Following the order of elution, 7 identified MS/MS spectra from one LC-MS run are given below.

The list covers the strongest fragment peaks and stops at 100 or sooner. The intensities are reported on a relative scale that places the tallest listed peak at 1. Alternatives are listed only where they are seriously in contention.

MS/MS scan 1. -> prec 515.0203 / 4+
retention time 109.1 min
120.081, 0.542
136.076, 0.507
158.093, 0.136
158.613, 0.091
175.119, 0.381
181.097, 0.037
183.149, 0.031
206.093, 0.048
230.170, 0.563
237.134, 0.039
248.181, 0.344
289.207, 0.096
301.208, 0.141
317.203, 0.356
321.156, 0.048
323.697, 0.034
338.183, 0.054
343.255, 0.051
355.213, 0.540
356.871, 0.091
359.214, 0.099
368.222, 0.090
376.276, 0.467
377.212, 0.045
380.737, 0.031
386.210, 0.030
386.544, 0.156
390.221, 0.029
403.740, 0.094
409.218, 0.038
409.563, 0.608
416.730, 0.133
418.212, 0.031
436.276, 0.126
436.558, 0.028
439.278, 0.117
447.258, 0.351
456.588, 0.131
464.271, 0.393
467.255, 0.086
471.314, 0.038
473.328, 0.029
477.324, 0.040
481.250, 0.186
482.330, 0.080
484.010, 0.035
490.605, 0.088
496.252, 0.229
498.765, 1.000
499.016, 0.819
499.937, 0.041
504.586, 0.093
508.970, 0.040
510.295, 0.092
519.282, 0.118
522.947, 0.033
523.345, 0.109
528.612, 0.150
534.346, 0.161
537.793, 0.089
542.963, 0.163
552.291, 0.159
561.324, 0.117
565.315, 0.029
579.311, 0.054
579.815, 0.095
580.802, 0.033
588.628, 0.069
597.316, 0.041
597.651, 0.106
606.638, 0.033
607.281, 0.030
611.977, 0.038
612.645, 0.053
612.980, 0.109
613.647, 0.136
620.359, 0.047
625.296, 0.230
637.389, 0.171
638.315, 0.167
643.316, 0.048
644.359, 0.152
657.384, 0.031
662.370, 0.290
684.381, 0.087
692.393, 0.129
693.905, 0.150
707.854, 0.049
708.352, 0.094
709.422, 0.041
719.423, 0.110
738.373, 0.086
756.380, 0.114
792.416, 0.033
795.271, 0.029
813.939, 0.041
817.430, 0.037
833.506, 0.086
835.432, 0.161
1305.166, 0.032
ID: (tmt)-SFPRDELM(ox)PLESAYR via the M+1 peak - good, 90%
Annotation: 120.081 [imm F], 136.076 [imm Y], 158.093 [y1-NH3], 175.119 [y1], 230.170 [cleaved tag], 289.207 [a1], 317.203 [b1], 321.156 [y2-NH3], 338.183 [y2], 359.214 [b4^2], 409.218 [y3], 416.730 [b5^2], 436.276 [a2], 464.271 [b2], 481.250 [b6^2], 496.252 [y4], 498.765 [prec-CH4SO^4], 499.016 [prec-CH4SO^4 M+1], 537.793 [b7^2], 561.324 [b3], 607.281 [y5-H2O], 625.296 [y5], 738.373 [y6], 835.432 [y7]

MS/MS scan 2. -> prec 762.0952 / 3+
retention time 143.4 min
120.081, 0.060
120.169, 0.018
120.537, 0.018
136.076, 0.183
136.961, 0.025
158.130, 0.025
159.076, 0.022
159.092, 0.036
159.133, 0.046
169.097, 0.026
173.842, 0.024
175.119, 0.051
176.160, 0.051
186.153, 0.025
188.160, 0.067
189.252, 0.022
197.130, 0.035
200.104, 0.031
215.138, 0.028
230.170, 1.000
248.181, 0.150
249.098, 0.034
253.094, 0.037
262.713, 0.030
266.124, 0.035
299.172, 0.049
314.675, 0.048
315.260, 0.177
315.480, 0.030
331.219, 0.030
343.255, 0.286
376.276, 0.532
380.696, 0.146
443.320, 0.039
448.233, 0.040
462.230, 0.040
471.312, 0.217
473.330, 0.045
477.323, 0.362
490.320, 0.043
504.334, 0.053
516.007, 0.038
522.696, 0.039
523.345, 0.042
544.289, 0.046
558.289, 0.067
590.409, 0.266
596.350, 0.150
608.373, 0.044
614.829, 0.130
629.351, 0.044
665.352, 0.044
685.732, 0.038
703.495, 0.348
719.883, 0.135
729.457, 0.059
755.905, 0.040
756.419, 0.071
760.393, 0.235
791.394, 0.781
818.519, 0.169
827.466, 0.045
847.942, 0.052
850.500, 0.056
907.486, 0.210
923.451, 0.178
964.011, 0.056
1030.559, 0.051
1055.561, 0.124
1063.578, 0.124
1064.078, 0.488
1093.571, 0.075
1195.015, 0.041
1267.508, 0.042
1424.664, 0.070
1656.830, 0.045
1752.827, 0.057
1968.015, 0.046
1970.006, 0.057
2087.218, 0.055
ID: (tmt)-LQHLENELTHDIITK(tmt), carrying a sodium ion in place of a proton (+21.982 Da) at an undetermined site - good, 90%
Annotation: 197.130 [int(LT-H2O)], 215.138 [int(LT)], 230.170 [cleaved tag], 253.094 [int(HD)], 266.124 [int(QH)], 315.260 [a1], 343.255 [b1], 376.276 [y1], 443.320 [a2], 471.312 [b2], 477.323 [y2], 558.289 [b7^2], 590.409 [y3], 608.373 [b3], 614.829 [b8^2], 665.352 [b9^2], 703.495 [y4], 756.419 [prec-NH3^3], 791.394 [b11^2], 818.519 [y5], 847.942 [b12^2], 850.500 [b5], 907.486 [y13^2]

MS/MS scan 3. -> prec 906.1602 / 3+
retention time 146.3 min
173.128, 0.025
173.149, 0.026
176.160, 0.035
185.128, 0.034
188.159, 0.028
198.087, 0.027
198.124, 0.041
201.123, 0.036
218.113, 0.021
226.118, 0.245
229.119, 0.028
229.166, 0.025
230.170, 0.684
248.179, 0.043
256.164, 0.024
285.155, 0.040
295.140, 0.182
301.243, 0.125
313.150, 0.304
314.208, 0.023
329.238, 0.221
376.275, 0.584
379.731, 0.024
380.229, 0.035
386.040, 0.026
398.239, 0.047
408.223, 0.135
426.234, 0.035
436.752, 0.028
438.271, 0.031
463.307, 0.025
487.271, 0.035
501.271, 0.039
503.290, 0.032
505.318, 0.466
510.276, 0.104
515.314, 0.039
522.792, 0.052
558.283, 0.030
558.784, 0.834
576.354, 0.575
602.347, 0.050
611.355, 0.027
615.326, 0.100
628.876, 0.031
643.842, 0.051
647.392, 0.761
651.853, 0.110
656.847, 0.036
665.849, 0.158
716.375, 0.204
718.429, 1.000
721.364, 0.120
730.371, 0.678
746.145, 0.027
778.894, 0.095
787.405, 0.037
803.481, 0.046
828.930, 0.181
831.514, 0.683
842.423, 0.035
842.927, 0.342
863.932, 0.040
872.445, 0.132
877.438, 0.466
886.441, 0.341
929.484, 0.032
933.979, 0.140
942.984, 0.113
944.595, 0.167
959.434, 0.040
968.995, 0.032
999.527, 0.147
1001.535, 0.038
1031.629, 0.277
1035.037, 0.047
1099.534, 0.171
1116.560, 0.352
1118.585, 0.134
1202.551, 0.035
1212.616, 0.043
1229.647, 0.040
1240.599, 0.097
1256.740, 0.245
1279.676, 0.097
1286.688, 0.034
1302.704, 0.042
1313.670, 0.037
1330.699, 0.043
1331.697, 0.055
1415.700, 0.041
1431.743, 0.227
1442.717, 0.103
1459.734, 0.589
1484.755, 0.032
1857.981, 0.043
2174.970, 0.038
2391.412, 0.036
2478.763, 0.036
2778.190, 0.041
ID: (tmt)-VWSRNEDITEPQSILAAAEK(tmt) via the M+1 peak - firm, 99%
Annotation: 173.128 [int(SI-CO)], 185.128 [int(LA)], 198.124 [int(PQ-CO)], 201.123 [int(SI)], 226.118 [int(PQ)], 229.119 [int(DI)], 230.170 [cleaved tag], 256.164 [int(LAA)], 295.140 [int(PQS-H2O)], 301.243 [a1], 313.150 [int(PQS)], 314.208 [int(SIL)], 329.238 [b1], 376.275 [y1], 379.731 [b4^2], 380.229 [b4^2 M+1], 426.234 [int(PQSI)], 436.752 [b5^2], 501.271 [b6^2], 505.318 [y2], 515.314 [b2], 558.784 [b7^2], 576.354 [y3], 602.347 [b3], 615.326 [b8^2], 628.876 [y10^2], 647.392 [y4], 656.847 [b9-H2O^2], 665.849 [b9^2], 718.429 [y5], 721.364 [b10-H2O^2], 730.371 [b10^2], 778.894 [b11^2], 831.514 [y6], 842.927 [b12^2], 877.438 [b13-H2O^2], 886.441 [b13^2], 933.979 [b14-H2O^2], 942.984 [b14^2], 944.595 [y7], 999.527 [b15^2], 1001.535 [b6], 1031.629 [y8], 1035.037 [b16^2], 1099.534 [b7-NH3], 1116.560 [b7], 1212.616 [b8-NH3], 1229.647 [b8], 1256.740 [y10], 1302.704 [a9], 1313.670 [b9-NH3], 1330.699 [b9], 1331.697 [b9 M+1], 1431.743 [a10], 1442.717 [b10-NH3], 1459.734 [b10]

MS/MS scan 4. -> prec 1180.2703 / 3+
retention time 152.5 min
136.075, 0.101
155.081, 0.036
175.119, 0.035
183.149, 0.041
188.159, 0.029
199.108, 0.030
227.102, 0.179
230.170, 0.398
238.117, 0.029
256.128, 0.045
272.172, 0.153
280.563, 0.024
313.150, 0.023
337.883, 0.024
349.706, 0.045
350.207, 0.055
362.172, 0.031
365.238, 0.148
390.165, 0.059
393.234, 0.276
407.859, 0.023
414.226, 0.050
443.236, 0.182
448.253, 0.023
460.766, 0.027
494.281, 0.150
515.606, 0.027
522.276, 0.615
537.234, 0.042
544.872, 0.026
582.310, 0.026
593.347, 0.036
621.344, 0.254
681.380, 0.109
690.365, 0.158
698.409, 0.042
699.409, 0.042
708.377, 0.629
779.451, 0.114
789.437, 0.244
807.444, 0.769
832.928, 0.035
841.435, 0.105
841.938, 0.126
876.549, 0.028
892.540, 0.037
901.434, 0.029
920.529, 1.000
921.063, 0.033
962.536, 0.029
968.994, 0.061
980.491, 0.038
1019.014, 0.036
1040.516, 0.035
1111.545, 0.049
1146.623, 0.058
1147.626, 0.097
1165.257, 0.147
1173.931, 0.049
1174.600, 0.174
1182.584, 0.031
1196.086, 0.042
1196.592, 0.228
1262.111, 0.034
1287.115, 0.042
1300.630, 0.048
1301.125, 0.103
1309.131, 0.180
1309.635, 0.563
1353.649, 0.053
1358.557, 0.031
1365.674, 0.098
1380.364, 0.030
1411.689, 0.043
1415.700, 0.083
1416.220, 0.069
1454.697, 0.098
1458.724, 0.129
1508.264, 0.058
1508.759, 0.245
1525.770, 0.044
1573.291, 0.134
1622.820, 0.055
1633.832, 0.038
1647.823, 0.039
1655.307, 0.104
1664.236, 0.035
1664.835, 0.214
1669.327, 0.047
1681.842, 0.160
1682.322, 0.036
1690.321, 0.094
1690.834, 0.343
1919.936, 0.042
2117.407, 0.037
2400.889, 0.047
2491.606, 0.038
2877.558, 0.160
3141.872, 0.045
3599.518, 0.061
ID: (tmt)-YEVSVIPEYFSGPGTPLTGNAATEEVRGNPR via the M+2 peak - good, 90%
Annotation: 136.075 [imm Y], 155.081 [int(GP)], 175.119 [y1], 199.108 [int(TP)], 227.102 [int(PE)], 230.170 [cleaved tag], 238.117 [int(PGT-H2O)], 256.128 [int(PGT)], 272.172 [y2], 313.150 [int(GPGT)], 349.706 [y6^2], 350.207 [y6^2 M+1], 365.238 [a1], 390.165 [int(PEY)], 393.234 [b1], 414.226 [y7^2], 443.236 [y4], 494.281 [a2], 522.276 [b2], 537.234 [int(PEYF)], 582.310 [y5-NH3], 593.347 [a3], 621.344 [b3], 681.380 [y6-NH3], 690.365 [b4-H2O], 698.409 [y6], 699.409 [y6 M+1], 708.377 [b4], 779.451 [a5], 789.437 [b5-H2O], 807.444 [b5], 832.928 [y16-NH3^2], 841.435 [y16^2], 841.938 [y16^2 M+1], 892.540 [a6], 920.529 [b6], 968.994 [y19^2], 1040.516 [y9-NH3], 1111.545 [y10-NH3], 1146.623 [b8], 1147.626 [b8 M+1], 1173.931 [prec-NH3^3], 1182.584 [y11-NH3], 1196.086 [y23^2], 1196.592 [y23^2 M+1], 1300.630 [y25-NH3^2], 1301.125 [y25-NH3^2 M+1], 1309.131 [y25^2], 1309.635 [y25^2 M+1], 1353.649 [y13-NH3], 1365.674 [y26^2], 1454.697 [y14-NH3], 1458.724 [y28^2], 1508.264 [y29^2], 1508.759 [y29^2 M+1], 1525.770 [b11-H2O], 1664.835 [y16-NH3]

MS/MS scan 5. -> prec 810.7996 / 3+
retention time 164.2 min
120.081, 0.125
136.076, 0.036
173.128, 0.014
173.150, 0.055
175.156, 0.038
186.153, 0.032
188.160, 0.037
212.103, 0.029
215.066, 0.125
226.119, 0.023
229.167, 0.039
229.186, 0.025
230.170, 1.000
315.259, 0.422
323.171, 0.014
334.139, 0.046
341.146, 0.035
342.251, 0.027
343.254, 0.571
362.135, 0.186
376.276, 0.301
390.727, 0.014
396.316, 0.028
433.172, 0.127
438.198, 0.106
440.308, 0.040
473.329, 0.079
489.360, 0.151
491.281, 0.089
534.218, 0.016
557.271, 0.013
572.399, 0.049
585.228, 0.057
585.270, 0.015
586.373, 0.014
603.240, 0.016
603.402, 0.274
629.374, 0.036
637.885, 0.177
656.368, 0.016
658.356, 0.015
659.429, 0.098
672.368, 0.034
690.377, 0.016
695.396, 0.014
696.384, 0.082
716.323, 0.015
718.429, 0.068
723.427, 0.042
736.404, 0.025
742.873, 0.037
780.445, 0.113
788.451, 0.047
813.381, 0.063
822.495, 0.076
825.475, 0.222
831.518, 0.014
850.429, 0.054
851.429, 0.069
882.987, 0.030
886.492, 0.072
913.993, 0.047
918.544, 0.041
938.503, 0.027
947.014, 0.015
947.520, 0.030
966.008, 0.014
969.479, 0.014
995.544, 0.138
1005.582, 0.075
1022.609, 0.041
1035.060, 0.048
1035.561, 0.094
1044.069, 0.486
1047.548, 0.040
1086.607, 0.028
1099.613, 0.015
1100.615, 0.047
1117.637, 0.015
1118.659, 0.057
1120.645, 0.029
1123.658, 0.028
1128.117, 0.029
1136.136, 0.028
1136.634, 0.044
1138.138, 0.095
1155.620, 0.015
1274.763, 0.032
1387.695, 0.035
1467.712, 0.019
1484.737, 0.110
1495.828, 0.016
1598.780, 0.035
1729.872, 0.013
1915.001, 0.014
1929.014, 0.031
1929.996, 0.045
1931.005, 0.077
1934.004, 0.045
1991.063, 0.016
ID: (tmt)-LPPQDFLDRLSSLDNLK(tmt) via the M+1 peak - firm, 99%
Annotation: 120.081 [imm F], 226.119 [int(PQ)], 230.170 [cleaved tag], 315.259 [a1], 323.171 [int(PPQ)], 341.146 [int(PQD)], 343.254 [b1], 376.276 [y1], 438.198 [int(PPQD)], 440.308 [b2], 489.360 [y2], 585.270 [int(PPQDF)], 586.373 [y3-NH3], 603.402 [y3], 629.374 [y9-NH3^2], 637.885 [y9^2], 656.368 [b9^2], 695.396 [y10^2], 696.384 [y16^3], 716.323 [int(PQDFLD)], 718.429 [y4], 780.445 [b5], 825.475 [y12^2], 831.518 [y5], 882.987 [y13^2], 913.993 [b14^2], 918.544 [y6], 938.503 [y14-NH3^2], 947.014 [y14^2], 947.520 [y14^2 M+1], 995.544 [y15^2], 1005.582 [y7], 1035.060 [y16-H2O^2], 1035.561 [y16-NH3^2], 1044.069 [y16^2], 1118.659 [y8], 1155.620 [b8], 1274.763 [y9]

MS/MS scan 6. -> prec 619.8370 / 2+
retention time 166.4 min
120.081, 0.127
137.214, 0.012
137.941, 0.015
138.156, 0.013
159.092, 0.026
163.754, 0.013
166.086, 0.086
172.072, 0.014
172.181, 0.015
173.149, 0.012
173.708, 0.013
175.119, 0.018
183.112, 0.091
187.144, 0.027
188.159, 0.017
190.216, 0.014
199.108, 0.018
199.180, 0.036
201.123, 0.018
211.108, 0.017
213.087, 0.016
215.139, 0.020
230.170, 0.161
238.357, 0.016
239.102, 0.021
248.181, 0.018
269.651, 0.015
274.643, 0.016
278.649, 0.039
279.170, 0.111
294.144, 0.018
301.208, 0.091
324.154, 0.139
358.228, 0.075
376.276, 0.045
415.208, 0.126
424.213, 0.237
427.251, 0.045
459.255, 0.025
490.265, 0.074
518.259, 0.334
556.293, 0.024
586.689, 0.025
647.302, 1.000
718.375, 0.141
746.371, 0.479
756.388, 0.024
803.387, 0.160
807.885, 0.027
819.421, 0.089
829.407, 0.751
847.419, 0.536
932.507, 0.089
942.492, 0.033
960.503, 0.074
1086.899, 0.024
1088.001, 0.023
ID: (tmt)-AGC(cam)EVTILF - firm, 99%
Annotation: 120.081 [imm F], 166.086 [y1], 183.112 [int(VT-H2O)], 187.144 [int(TI-CO)], 201.123 [int(VT)], 215.139 [int(TI)], 230.170 [cleaved tag], 279.170 [y2], 301.208 [b1], 358.228 [b2], 490.265 [a3], 518.259 [b3], 647.302 [b4], 718.375 [a5], 746.371 [b5], 819.421 [a6], 829.407 [b6-H2O], 847.419 [b6], 932.507 [a7], 942.492 [b7-H2O], 960.503 [b7]

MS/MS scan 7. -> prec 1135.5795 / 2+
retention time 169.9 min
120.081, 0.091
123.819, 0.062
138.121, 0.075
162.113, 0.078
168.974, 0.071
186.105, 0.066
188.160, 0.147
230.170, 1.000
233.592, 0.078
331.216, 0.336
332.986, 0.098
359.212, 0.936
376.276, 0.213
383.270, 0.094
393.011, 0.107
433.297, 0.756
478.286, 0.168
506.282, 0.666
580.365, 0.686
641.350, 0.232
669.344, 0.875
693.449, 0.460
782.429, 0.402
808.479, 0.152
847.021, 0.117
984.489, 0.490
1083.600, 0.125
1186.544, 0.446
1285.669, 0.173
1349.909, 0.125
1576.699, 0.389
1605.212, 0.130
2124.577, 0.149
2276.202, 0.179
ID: (tmt)-EFYLSDSDFQDIFGK(tmt) via the M+1 peak - firm, 99%
Annotation: 120.081 [imm F], 230.170 [cleaved tag], 331.216 [a1], 359.212 [b1], 376.276 [y1], 433.297 [y2], 478.286 [a2], 506.282 [b2], 580.365 [y3], 641.350 [a3], 669.344 [b3], 693.449 [y4], 782.429 [b4], 808.479 [y5], 984.489 [b6], 1083.600 [y7], 1186.544 [b8], 1285.669 [y9], 1576.699 [b11]

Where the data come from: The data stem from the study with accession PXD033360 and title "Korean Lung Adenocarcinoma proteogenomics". The biological source of the sample is Homo sapiens. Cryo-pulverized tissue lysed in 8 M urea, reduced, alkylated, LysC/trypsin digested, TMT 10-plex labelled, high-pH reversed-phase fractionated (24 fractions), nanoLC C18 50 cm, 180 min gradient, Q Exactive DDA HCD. Experimental condition: material: lung tissue; clinical group: never-smoker lung adenocarcinoma without EGFR or ALK alteration; extract: tryptic peptides, high-pH reversed-phase fraction, global proteome; fraction: 12. Proteins were cut into peptides with trypsin. The instrument in this experiment was Q Exactive; ions were fragmented by HCD.